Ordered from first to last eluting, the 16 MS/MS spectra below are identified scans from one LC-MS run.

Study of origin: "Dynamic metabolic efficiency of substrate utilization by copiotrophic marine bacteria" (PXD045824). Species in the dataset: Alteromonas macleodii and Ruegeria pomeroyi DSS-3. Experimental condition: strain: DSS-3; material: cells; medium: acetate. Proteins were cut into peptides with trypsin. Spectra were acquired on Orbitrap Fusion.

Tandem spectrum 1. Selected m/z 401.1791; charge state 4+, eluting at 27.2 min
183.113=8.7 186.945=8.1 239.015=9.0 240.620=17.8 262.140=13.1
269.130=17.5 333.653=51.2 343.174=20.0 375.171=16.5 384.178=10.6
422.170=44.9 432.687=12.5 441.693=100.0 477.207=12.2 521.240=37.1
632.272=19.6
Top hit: RADHGETDAQVC[Carbamidomethyl]DK - 99%
Formula: C62H100N22O26S | Precursor error: -1.7 ppm | Explained intensity: 94% | Observed mass: 1600.687 Da
Annotated peaks:
262.14	y2
422.17	y3
521.24	y4
343.17	b3
240.62	b4++
269.13	b5++
333.65	b6++
384.18	b7++
441.69	b8++
477.21	b9++
632.27	y5-NH3
375.17	b7-H2O++
432.69	b8-H2O++

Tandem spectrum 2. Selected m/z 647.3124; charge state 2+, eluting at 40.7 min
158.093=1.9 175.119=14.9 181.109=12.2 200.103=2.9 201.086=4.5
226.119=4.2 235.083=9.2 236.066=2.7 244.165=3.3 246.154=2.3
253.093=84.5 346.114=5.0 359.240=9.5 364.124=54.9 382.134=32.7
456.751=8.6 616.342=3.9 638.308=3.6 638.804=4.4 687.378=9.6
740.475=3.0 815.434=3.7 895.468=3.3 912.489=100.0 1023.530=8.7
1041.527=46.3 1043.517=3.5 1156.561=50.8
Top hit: HDEPQAQELAR - 99%
Formula: C53H84N18O20 | Precursor error: -0.5 ppm | Explained intensity: 93% | Observed mass: 1292.610 Da
Annotated peaks:
175.12	y1
246.15	y2
359.24	y3
616.34	y5
687.38	y6
815.43	y7
912.49	y8
456.75	y8++
1041.53	y9
1156.56	y10
253.09	b2
382.13	b3
158.09	y1-NH3
895.47	y8-NH3
1023.53	y9-H2O
235.08	b2-H2O
364.12	b3-H2O
638.31	precursor-H2O++
638.80	precursor-NH3++
200.10	int QA
226.12	int PQ

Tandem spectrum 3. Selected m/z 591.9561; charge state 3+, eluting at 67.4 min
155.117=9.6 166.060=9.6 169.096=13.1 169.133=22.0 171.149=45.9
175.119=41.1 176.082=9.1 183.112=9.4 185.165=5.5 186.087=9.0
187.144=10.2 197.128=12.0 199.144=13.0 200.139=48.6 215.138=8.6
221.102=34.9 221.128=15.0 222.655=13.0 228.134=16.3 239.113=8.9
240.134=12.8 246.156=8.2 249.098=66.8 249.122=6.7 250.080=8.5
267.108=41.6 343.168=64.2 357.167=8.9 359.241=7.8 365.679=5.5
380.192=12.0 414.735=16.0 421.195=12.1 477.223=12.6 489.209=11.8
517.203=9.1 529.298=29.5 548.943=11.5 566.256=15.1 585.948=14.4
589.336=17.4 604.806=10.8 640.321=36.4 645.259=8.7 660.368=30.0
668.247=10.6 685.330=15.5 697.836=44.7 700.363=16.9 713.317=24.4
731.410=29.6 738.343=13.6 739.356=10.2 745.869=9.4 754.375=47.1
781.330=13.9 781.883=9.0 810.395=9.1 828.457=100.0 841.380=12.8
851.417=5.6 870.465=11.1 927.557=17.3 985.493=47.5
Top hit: EHIDANYSVEGDLRR - 90%
Formula: C74H116N24O27 | Precursor error: +1.3 ppm | Explained intensity: 31% | Observed mass: 1772.846 Da
Annotated peaks:
175.12	y1
222.66	y3++
604.81	y10++
640.32	y11++
697.84	y12++
754.38	y13++
548.94	y14+++
267.11	b2
380.19	b3
566.26	b5
745.87	y13-NH3++
249.10	b2-H2O
713.32	b13-H2O++
239.11	a2
585.95	precursor-H2O+++

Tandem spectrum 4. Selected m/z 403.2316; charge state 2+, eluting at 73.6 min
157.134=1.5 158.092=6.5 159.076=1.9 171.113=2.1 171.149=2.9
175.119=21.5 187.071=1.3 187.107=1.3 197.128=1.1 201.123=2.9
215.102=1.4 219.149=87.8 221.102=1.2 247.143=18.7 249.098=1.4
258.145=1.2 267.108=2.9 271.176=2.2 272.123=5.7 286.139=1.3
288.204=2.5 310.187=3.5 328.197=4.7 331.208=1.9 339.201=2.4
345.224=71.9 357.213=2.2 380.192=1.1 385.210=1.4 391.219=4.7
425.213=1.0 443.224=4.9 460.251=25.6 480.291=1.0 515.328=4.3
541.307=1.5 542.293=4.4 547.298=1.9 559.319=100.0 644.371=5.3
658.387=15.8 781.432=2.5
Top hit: FVVDGLR - 99%
Formula: C37H60N10O10 | Precursor error: -0.9 ppm | Explained intensity: 87% | Observed mass: 804.449 Da
Annotated peaks:
175.12	y1
288.20	y2
345.22	y3
460.25	y4
559.32	y5
658.39	y6
247.14	b2
158.09	y1-NH3
271.18	y2-NH3
541.31	y5-H2O
542.29	y5-NH3
443.22	b4-H2O
219.15	a2
171.11	int GL
187.11	int VD-CO
215.10	int VD
272.12	int VDG
286.14	int DGL
385.21	int VDGL
Another precursor seems to contribute: ADLEHEIAGVR, charge 3, m/z 403.88; its peaks: b2 187.07, y3 331.21, y5 515.33, y6 644.37, y7 781.43

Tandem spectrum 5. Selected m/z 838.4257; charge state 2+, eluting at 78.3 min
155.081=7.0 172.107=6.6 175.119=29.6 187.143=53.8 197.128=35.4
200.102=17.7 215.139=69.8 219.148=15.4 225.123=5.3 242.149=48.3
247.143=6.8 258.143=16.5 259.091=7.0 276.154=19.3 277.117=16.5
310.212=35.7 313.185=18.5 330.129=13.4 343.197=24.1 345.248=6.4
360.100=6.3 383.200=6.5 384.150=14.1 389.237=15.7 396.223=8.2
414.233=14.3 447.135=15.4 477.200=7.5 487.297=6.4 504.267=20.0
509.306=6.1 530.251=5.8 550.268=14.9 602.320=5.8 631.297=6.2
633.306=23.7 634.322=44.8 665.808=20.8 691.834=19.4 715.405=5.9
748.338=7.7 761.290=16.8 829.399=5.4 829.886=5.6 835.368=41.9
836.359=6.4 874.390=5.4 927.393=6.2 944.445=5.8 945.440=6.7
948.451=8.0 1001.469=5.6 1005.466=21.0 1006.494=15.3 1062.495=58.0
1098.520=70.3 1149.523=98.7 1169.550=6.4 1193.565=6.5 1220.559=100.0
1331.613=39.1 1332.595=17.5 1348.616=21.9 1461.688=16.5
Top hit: ITIQASGGLSDEDIEK - 99%
Formula: C70H118N18O29 | Precursor error: +3.4 ppm | Explained intensity: 67% | Observed mass: 1674.837 Da
Annotated peaks:
276.15	y2
389.24	y3
504.27	y4
633.31	y5
748.34	y6
835.37	y7
948.45	y8
1005.47	y9
1062.50	y10
1149.52	y11
1220.56	y12
1348.62	y13
1461.69	y14
215.14	b2
258.14	y2-H2O
1331.61	y13-NH3
665.81	y13-H2O++
197.13	b2-H2O
310.21	b3-H2O
509.31	b5-H2O
187.14	a2
172.11	int QA-CO
200.10	int QA
242.15	int IQ
313.19	int IQA
343.20	int TIQ
360.10	int DED
414.23	int TIQA
447.14	int SDED

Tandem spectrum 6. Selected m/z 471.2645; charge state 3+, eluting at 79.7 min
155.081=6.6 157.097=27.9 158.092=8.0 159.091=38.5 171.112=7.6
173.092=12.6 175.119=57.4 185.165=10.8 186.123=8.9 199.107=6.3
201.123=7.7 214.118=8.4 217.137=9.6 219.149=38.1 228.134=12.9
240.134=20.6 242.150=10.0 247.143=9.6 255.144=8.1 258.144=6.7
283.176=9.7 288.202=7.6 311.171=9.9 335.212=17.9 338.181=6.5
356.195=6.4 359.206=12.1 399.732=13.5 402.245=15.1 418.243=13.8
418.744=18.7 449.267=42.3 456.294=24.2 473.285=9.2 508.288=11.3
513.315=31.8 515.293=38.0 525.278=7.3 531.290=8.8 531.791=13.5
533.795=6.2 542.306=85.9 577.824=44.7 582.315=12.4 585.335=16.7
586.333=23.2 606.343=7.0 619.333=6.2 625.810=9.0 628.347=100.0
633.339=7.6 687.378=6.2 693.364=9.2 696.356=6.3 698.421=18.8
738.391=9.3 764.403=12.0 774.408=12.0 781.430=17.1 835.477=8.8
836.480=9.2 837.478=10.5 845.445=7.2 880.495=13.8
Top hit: GVTAWVERPGALR - 99%
Formula: C63H102N20O17 | Precursor error: -1.1 ppm | Explained intensity: 54% | Observed mass: 1410.772 Da
Annotated peaks:
175.12	y1
288.20	y2
513.32	y5
335.21	y6++
399.73	y7++
449.27	y8++
542.31	y9++
577.82	y10++
628.35	y11++
157.10	b2
258.14	b3
619.33	b12++
158.09	y1-NH3
781.43	y7-NH3
880.50	y8-NH3
533.80	y9-NH3++
240.13	b3-H2O
311.17	b4-H2O
155.08	int PG
173.09	int TA
201.12	int VT
242.15	int GAL
159.09	Imm-W
Another precursor seems to contribute: FVTPEHLEPLAR, charge 3, m/z 470.26; its peaks: b2 247.14, y4 456.29, y5 585.34, y6 698.42, y7 835.48

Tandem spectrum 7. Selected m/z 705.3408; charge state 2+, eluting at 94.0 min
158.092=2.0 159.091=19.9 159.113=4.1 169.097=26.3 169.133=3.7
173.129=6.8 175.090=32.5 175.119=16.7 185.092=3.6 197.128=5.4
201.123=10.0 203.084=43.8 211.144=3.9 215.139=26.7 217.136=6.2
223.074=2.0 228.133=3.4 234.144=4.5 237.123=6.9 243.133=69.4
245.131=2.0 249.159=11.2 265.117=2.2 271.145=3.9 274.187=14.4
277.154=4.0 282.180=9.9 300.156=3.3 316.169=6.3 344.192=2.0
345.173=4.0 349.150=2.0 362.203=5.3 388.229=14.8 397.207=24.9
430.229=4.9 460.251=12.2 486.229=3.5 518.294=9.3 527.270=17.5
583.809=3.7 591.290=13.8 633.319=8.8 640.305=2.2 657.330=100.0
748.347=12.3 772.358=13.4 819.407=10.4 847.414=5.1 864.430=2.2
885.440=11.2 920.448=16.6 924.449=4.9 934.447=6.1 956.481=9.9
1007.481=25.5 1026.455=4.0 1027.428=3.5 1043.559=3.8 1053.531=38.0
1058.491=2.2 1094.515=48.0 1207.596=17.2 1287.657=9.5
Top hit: AMLSSTDLMGEVR - 99%
Formula: C57H100N16O21S2 | Precursor error: -1.4 ppm | Explained intensity: 28% | Observed mass: 1408.667 Da
Annotated peaks:
175.12	y1
274.19	y2
460.25	y4
920.45	y8
1007.48	y9
1094.52	y10
1207.60	y11
203.08	b2
316.17	b3
158.09	y1-NH3
175.09	a2
Another precursor seems to contribute: IEIPALDPGDAAAR, charge 2, m/z 704.87; its peaks: b2 243.13, y4 388.23, y7 657.33, y8 772.36, y9 885.44, y10 956.48, y11 1053.53

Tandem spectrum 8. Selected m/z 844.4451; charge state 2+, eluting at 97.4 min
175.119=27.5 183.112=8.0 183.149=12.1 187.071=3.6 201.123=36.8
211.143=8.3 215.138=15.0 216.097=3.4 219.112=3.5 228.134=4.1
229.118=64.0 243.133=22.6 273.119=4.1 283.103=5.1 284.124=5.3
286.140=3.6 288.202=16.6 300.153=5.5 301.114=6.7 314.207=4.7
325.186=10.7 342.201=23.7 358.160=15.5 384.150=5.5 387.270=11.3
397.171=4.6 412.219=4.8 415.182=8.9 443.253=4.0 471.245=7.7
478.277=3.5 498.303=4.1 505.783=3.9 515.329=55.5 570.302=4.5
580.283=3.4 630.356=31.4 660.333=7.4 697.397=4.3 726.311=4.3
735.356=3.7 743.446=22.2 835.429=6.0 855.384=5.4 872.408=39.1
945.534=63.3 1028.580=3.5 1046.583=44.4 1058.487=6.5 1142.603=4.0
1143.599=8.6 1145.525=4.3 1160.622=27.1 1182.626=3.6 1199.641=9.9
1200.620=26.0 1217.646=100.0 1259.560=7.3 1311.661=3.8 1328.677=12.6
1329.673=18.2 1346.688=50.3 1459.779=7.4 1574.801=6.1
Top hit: IDIEGNTTTLDQVIR - 99%
Formula: C71H122N20O27 | Precursor error: -1.9 ppm | Explained intensity: 81% | Observed mass: 1686.876 Da
Annotated peaks:
175.12	y1
288.20	y2
387.27	y3
515.33	y4
630.36	y5
743.45	y6
945.53	y8
1046.58	y9
1160.62	y10
1217.65	y11
1346.69	y12
1459.78	y13
1574.80	y14
229.12	b2
342.20	b3
471.25	b4
498.30	y4-NH3
1028.58	y9-H2O
1143.60	y10-NH3
1199.64	y11-H2O
1200.62	y11-NH3
1328.68	y12-H2O
1329.67	y12-NH3
201.12	a2
314.21	a3
187.07	int EG
215.14	int TL
216.10	int NT
228.13	int QV
243.13	int IE
273.12	int GNT
283.10	int EGN-H2O
300.15	int IEG
301.11	int EGN
358.16	int DIE
415.18	int DIEG
Another precursor seems to contribute: FAPLNSWPDNGNLDK, charge 2, m/z 844.41; its peaks: b2 219.11, y6 660.33, y8 872.41, y9 1058.49, y10 1145.53, y11 1259.56

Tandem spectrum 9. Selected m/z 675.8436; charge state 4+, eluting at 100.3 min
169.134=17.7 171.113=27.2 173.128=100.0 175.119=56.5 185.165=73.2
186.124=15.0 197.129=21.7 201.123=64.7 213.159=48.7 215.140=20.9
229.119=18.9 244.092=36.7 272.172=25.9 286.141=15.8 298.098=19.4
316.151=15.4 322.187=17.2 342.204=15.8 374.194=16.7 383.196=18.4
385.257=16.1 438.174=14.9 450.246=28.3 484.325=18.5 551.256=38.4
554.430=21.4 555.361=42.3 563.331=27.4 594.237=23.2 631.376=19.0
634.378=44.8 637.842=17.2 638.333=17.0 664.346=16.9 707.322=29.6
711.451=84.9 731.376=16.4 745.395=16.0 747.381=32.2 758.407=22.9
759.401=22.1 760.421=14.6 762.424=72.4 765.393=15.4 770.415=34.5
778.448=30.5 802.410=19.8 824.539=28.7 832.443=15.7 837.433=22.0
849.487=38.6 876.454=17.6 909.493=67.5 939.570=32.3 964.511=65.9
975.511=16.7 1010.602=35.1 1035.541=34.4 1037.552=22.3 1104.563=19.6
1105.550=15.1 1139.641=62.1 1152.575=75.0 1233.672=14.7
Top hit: HADNLLTVYANVDGIEVNKGDTVSR - 90%
Formula: C115H186N34O41 | Precursor error: -2.3 ppm | Explained intensity: 20% | Observed mass: 2699.345 Da
Annotated peaks:
175.12	y1
762.42	y7
876.45	y8
975.51	y9
1104.56	y10
637.84	y12++
837.43	y16++
438.17	b4
551.26	b5
664.35	b6
765.39	b7
383.20	b7++
745.40	y7-NH3
747.38	b7-H2O
374.19	b7-H2O++

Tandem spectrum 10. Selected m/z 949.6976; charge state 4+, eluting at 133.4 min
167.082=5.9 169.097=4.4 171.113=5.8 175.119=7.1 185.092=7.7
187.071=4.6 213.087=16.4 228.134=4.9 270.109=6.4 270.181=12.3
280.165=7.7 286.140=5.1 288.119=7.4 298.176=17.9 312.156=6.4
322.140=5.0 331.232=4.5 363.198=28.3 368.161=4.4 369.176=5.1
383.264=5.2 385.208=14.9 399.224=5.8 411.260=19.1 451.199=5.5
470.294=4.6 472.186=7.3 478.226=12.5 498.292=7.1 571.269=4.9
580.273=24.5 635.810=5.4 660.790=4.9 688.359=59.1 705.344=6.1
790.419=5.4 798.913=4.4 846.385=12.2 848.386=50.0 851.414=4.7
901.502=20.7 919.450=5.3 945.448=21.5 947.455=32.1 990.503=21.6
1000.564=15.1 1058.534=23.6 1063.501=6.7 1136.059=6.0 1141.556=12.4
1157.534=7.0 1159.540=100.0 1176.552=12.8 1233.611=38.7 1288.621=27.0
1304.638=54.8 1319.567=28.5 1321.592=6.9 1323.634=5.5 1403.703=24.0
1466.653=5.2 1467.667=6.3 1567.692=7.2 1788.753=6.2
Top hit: GETVTDKDVITEPSLLYFGYTFC[Carbamidomethyl]PDVC[Carbamidomethyl]PLDTSR - 99%
Formula: C168H255N39O57S2 | Precursor error: -2.2 ppm | Explained intensity: 64% | Observed mass: 3794.761 Da
Annotated peaks:
175.12	y1
363.20	y3
478.23	y4
688.36	y6
848.39	y7
947.46	y8
1159.54	y10
580.27	y10++
1319.57	y11
1466.65	y12
1567.69	y13
187.07	b2
288.12	b3
846.39	b8
945.45	b9
1058.53	b10
1288.62	b12
571.27	y10-H2O++
270.11	b3-H2O
369.18	b4-H2O
1141.56	b11-H2O
635.81	b12-H2O++
167.08	int PS-H2O
185.09	int PS
213.09	int PD
280.17	int PSL-H2O
298.18	int PSL
312.16	int PDV
322.14	int GYT
368.16	int YFG
411.26	int PSLL
472.19	int C[Carbamidomethyl]PDV
1467.67	y12 M+1

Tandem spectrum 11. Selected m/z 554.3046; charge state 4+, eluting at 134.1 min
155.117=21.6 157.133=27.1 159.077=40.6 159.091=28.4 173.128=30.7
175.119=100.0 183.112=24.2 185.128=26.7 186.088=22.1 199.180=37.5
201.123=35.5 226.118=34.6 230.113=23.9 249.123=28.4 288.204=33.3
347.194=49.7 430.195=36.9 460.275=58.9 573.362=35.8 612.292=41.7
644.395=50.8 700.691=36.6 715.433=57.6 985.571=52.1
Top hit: ASDGVVTVSAAATVAQAAAILAEK - 90%
Formula: C95H164N26O34 | Precursor error: -0.5 ppm | Explained intensity: 63% | Observed mass: 2213.189 Da
Annotated peaks:
347.19	y3
460.28	y4
573.36	y5
644.40	y6
715.43	y7
985.57	y10
159.08	b2
430.20	b5
612.29	b7-H2O
157.13	int AI-CO
173.13	int VT-CO
183.11	int VT-H2O
185.13	int AI
201.12	int VT
230.11	int SAA

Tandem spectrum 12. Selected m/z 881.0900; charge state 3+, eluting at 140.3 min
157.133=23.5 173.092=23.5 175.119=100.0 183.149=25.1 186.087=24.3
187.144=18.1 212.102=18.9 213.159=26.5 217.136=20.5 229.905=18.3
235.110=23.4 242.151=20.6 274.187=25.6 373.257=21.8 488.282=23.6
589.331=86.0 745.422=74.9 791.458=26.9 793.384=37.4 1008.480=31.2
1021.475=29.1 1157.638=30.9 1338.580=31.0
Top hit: GDGQVLYTLASVVDDTDM[Oxidation]GVTDVVR - 90%
Formula: C111H181N29O43S | Precursor error: -4.1 ppm | Explained intensity: 54% | Observed mass: 2640.248 Da
Annotated peaks:
175.12	y1
274.19	y2
373.26	y3
488.28	y4
589.33	y5
745.42	y7
1338.58	y12
186.09	int GQ
213.16	int VL

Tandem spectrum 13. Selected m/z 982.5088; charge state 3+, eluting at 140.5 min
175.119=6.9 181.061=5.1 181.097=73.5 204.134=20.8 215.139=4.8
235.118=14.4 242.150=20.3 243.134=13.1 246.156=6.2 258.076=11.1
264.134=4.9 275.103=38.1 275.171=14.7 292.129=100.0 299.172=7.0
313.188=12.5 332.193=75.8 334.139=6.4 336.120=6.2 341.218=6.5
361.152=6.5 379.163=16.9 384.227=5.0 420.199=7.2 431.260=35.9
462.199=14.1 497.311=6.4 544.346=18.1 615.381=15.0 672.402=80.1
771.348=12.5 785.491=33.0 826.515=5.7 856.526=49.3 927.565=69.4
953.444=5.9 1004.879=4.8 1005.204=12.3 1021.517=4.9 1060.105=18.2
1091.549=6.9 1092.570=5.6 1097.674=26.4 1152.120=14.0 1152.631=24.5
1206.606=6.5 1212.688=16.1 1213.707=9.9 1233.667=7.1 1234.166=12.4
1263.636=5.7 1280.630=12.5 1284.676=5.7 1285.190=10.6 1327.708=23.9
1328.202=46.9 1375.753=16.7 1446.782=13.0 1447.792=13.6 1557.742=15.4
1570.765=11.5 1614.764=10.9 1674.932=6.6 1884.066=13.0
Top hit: YQSTYGGAPHPIGGLAYDGIAAIGALVGAGK - 99%
Formula: C134H205N35O40 | Precursor error: -1.3 ppm | Explained intensity: 75% | Observed mass: 2944.505 Da
Annotated peaks:
204.13	y2
275.17	y3
332.19	y4
431.26	y5
544.35	y6
615.38	y7
672.40	y8
785.49	y9
856.53	y10
927.57	y11
1097.67	y13
1212.69	y14
1375.75	y15
1446.78	y16
1884.07	y21
1152.12	y26++
1233.67	y27++
1327.71	y29++
292.13	b2
379.16	b3
1570.77	b16
953.44	b19++
275.10	b2-NH3
361.15	b3-H2O
462.20	b4-H2O
264.13	a2
235.12	int PH
242.15	int GLA
299.17	int GGLA
313.19	int GIAA
336.12	int YDG
341.22	int IGGL
1152.63	y26++ M+1
1234.17	y27++ M+1
1328.20	y29++ M+1
1447.79	y16 M+1

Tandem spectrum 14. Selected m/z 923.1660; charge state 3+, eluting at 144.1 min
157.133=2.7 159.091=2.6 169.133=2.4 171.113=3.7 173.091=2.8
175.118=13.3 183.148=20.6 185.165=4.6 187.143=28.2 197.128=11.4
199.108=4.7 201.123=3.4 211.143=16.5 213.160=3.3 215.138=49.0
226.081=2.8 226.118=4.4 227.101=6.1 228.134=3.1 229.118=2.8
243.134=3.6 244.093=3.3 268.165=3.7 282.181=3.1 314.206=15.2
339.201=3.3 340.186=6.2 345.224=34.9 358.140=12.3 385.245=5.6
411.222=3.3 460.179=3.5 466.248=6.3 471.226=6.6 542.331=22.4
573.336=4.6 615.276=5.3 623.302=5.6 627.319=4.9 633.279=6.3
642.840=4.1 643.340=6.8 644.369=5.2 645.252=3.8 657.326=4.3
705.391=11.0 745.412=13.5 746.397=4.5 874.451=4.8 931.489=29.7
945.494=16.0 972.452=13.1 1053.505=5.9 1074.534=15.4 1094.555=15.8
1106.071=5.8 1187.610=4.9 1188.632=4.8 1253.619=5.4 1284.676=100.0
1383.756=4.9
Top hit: TLVALDDDEVVTLVPLEAETALDGLR - 90%
Formula: C121H203N29O44 | Precursor error: +8.1 ppm | Explained intensity: 68% | Observed mass: 2766.476 Da
Annotated peaks:
175.12	y1
345.22	y3
573.34	y5
644.37	y6
745.41	y7
874.45	y8
945.49	y9
1074.53	y10
1187.61	y11
1284.68	y12
642.84	y12++
1383.76	y13
215.14	b2
314.21	b3
385.25	b4
972.45	b9
197.13	b2-H2O
1053.51	b10-H2O
1253.62	b12-H2O
187.14	a2
171.11	int VA
173.09	int TA
183.15	int PL-CO
185.17	int LV-CO
201.12	int VT
211.14	int PL
213.16	int LV
229.12	int LD
243.13	int LE
340.19	int PLE
411.22	int PLEA

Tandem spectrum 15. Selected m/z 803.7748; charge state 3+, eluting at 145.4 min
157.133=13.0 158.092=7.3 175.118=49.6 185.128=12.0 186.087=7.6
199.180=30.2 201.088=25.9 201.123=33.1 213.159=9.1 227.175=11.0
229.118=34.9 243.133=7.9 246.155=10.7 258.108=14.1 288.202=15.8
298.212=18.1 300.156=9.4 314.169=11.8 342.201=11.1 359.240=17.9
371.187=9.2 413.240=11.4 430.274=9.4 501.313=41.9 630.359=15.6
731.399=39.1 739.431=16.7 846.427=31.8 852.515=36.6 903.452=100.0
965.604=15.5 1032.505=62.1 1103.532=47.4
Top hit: LLALEQLALIDIAEGDTEAALAR - 98%
Formula: C106H181N27O36 | Precursor error: -5.7 ppm | Explained intensity: 93% | Observed mass: 2408.303 Da
Annotated peaks:
175.12	y1
246.16	y2
359.24	y3
430.27	y4
501.31	y5
630.36	y6
731.40	y7
846.43	y8
903.45	y9
1032.51	y10
1103.53	y11
227.18	b2
298.21	b3
852.52	b8
965.60	b9
158.09	y1-NH3
199.18	a2
157.13	int LA-CO
185.13	int LA
201.09	int AE
201.12	int ID-CO
229.12	int ID
243.13	int LE
258.11	int EQ
300.16	int DIA
314.17	int ALE
342.20	int LID
413.24	int ALID

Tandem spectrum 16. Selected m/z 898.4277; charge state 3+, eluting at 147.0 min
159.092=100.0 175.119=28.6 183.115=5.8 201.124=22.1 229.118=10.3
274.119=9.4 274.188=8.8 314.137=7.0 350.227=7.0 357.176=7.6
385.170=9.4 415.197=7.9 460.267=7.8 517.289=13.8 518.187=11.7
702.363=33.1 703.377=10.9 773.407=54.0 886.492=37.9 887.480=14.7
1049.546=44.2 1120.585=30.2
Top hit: DIWSEDPTDALASTAAYLANAGWVR - 90%
Formula: C120H177N31O40 | Precursor error: -5.8 ppm | Explained intensity: 90% | Observed mass: 2692.261 Da
Annotated peaks:
175.12	y1
274.19	y2
460.27	y3
517.29	y4
702.36	y6
773.41	y7
886.49	y8
1049.55	y9
1120.59	y10
229.12	b2
415.20	b3
201.12	a2
274.12	int WS
314.14	int DPT
385.17	int PTDA
518.19	int WSED
159.09	Imm-W